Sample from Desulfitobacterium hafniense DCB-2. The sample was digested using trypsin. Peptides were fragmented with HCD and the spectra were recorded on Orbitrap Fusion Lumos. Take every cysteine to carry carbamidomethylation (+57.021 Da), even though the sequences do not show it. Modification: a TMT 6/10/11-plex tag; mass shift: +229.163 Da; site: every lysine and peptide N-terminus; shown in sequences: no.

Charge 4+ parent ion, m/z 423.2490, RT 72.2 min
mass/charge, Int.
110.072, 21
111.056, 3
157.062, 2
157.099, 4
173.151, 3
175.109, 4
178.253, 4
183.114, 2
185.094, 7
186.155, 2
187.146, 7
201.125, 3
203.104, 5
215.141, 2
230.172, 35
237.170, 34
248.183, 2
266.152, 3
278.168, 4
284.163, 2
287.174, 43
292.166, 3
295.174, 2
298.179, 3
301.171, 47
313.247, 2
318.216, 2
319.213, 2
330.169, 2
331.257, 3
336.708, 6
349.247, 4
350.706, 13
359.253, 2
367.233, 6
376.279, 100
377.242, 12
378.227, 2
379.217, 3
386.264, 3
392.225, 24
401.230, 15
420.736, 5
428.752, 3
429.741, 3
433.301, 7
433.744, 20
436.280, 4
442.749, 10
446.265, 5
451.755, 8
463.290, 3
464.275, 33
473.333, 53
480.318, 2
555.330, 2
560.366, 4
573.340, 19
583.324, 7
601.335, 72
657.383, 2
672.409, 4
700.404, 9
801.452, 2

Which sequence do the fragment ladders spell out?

From precursor m/z 423.2490 and charge 4+, the neutral mass comes to 1688.967 Da.

The y series is read from the C-terminus and starts from water plus a proton (19.018):
y1 376.279: +357.261 = K(+229.16)
y2 473.333: +97.054 = P
y3 560.366: +87.033 = S
Step from the last y ion to MH+: 1129.61 = residues left unassigned

We read the b series from the N-terminus, starting from a proton (1.007):
b1 377.242: +376.235 = F with the terminal +229.16
b2 464.275: +87.033 = S
b3 601.335: +137.060 = H
b4 700.404: +99.069 = V
b5 801.452: +101.048 = T

Given the precursor mass, the b ion at 801.452 and the y ion at 560.366 break bonds that are 329.16 apart: residues left unassigned

What the steps support is FSHVT<gap 329.16>SPK; they leave the rest open.

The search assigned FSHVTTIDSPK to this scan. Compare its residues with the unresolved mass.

TID weighs 329.159, for the gap of 329.16.
Calculated mass 1688.950 Da; observed 1688.967 Da.

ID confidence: confident
Peak labels: 110.072 -> imm(H) | 157.099 -> internal-SP-CO | 175.109 -> internal-TT-CO | 183.114 -> internal-VT-H2O | 185.094 -> internal-SP | 187.146 -> internal-TI-CO | 201.125 -> internal-VT | 203.104 -> internal-TT | 215.141 -> internal-TI | 230.172 -> tag ion | 237.170 -> y2^2 | 292.166 -> b3-H2O^2 | 301.171 -> b3^2 | 330.169 -> internal-TID | 349.247 -> a1 | 350.706 -> b4^2 | 359.253 -> y1-NH3 | 376.279 -> y1 | 377.242 -> b1 | 392.225 -> b5-H2O^2 | 401.230 -> b5^2 | 436.280 -> a2 | 442.749 -> b6-H2O^2 | 446.265 -> b2-H2O | 451.755 -> b6^2 | 464.275 -> b2 | 473.333 -> y2 | 560.366 -> y3 | 573.340 -> a3 | 583.324 -> b3-H2O | 601.335 -> b3 | 657.383 -> y4-H2O | 672.409 -> a4 | 700.404 -> b4 | 801.452 -> b5